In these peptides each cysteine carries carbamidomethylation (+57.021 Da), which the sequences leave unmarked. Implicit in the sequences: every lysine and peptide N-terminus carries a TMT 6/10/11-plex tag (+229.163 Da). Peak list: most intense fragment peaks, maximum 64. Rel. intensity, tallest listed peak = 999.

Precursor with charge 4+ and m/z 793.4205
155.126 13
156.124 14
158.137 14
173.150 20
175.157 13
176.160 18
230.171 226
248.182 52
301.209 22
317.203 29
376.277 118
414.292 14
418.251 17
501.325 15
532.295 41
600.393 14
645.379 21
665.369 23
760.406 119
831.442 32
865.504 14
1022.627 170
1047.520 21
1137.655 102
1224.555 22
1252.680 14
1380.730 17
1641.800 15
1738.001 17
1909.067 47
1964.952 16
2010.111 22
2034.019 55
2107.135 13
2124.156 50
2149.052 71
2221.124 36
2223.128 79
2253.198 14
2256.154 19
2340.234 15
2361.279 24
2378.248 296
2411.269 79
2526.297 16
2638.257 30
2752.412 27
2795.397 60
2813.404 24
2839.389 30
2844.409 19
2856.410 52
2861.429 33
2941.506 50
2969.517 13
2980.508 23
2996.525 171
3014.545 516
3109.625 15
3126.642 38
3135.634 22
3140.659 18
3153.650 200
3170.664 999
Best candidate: STNLDASENTGNKQDDKSSDK
Confidence: very high
Mods: only the fixed ones | Elemental formula: C119[13C]16H224N32[15N]4O50 | Intensity explained: 54% | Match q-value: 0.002 | Taxon: Homo sapiens | Residues the ladder does not order: G11-N12, S18-D20
What each peak is:
230.17: whole tag
317.20: b1+
376.28: y1+
418.25: b2+
532.30: b3+
645.38: b4+
665.37: y4+
760.41: b5+
831.44: b6+
1022.63: y5+
1047.52: b8+
1137.66: y6+
1252.68: y7+
1380.73: y8+
1738.00: y9+
1909.07: y11+
2010.11: y12+
2034.02: b15+
2107.14: y13-NH3+
2124.16: y13+
2149.05: b16+
2253.20: y14+
2340.23: y15+
2411.27: y16+
2526.30: y17+
2795.40: b20+
3170.66: p+

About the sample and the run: This sample is of Homo sapiens origin. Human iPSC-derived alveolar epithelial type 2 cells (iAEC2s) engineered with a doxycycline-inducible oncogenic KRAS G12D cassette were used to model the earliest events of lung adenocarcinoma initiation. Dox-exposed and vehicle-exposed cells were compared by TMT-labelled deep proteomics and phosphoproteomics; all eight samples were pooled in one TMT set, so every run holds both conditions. Experimental condition: strain: iPSC line with NKX2-1 GFP and SFTPC tdTomato reporters; material: iPSC-derived alveolar epithelial type 2 cells; genotype: doxycycline-inducible KRAS G12D in AAVS1; extract: whole proteome; tmt mix: doxycycline vs vehicle. The digest was prepared with trypsin. For these measurements the instrument was Q Exactive HF-X. Where isotope peaks gave a fragment's charge, it was converted to its singly charged m/z.